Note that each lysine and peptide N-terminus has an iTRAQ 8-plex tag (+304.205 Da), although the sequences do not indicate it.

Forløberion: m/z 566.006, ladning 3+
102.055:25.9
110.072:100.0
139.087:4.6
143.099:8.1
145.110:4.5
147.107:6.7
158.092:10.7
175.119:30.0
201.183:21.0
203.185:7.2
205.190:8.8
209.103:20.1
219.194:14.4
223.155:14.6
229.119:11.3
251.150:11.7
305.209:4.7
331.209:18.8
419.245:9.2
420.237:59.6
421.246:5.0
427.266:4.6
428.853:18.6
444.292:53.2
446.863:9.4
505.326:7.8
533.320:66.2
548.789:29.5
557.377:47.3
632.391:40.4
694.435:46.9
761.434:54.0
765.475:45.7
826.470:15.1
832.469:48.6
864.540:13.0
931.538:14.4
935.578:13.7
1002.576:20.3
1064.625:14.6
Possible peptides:
1. DLVEAVAHILGVR	0.99
Elemental formula: C69[13C]7H130N21[15N]O21; Theoretical neutral mass: 1694.9986 Da; Explained intensity: 83%; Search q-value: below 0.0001; Source protein: Fatty acid synthase (A0A3Q1FJW2); Neutral mass: 1694.996 Da
Interpreted peaks:
102.055	immonium E
110.072	immonium H
158.092	y1-NH3+
175.119	y1+
209.103	AH internal
223.155	HI-CO internal
229.119	VE internal
251.150	HI internal
331.209	y3+
420.237	b1+
427.266	y4-NH3+
444.292	y4+
505.326	a2+
533.320	b2+
557.377	y5+
632.391	b3+
694.435	y6+
761.434	b4+
765.475	y7+
832.469	b5+
864.540	y8+
931.538	b6+
935.578	y9+
1002.576	b7+
1064.625	y10+

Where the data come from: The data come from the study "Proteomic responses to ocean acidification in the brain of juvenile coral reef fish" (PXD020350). Organism(s): Acanthochromis polyacanthus. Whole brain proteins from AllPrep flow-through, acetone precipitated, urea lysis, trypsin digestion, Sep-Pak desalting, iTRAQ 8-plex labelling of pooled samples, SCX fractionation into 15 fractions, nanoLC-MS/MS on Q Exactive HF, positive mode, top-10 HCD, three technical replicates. Conditions of this sample: material: whole brain; time: juvenile, 5 weeks old; extract: protein, tryptic peptides, SCX fractionated; mixed channels: control and elevated CO2 (short-term, long-term, inter-generational) for sensitive and tolerant parental phenotypes. enzyme=trypsin. The instrument in this experiment was Q Exactive HF.